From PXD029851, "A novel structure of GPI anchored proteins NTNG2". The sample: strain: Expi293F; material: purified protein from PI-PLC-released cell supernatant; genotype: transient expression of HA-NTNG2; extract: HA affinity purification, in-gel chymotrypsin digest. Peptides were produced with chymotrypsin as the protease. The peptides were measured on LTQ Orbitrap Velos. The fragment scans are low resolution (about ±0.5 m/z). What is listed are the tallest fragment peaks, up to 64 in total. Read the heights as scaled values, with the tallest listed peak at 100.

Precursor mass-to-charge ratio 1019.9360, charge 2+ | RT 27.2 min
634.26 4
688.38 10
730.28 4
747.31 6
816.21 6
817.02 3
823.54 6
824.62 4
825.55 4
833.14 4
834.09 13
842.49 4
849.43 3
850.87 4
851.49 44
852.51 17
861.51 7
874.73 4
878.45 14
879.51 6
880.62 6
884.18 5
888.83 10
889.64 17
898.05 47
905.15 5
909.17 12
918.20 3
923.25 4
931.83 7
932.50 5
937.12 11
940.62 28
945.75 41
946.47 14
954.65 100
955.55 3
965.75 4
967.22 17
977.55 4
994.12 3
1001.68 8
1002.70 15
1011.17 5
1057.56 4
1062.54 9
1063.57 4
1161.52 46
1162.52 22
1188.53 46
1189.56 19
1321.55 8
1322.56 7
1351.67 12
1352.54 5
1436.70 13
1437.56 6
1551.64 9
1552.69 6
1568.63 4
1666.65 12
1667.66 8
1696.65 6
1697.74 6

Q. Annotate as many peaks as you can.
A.
- y7, 878.45
- y8 +V, 977.55
- y10 +PN, 1188.53
- y11 +Y, 1351.67
- y13 +GC[Carbamidomethyl], 1568.63
- b5, 688.38
- b6 +Y, 851.49
- b8 +PN, 1062.54
- b9 +V, 1161.52
- b10 +C[Carbamidomethyl], 1321.55
- b11 +D, 1436.70
- b12 +D, 1551.64
- b13 +D, 1666.65
- b13++, 834.09
- b14++ +Q, 898.05
- b15++ +L, 954.65
- a6, 823.54
- precursor-H2O++, 1011.17
- b6 isotope, 852.51
- y7 isotope, 879.51
- b8 isotope, 1063.57
- b9 isotope, 1162.52
- y10 isotope, 1189.56
- b10 isotope, 1322.56
- y11 isotope, 1352.54
- b11 isotope, 1437.56
- b12 isotope, 1552.69
- b13 isotope, 1667.66

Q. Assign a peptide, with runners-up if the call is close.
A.
1. WRQGC[Carbamidomethyl]YPNVC[Carbamidomethyl]DDDQLL 99%

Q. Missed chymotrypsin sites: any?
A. Count: 2. Location: after W1 and L15.

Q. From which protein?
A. Netrin-G2 (NTNG2, Q96CW9), residues 447 to 462.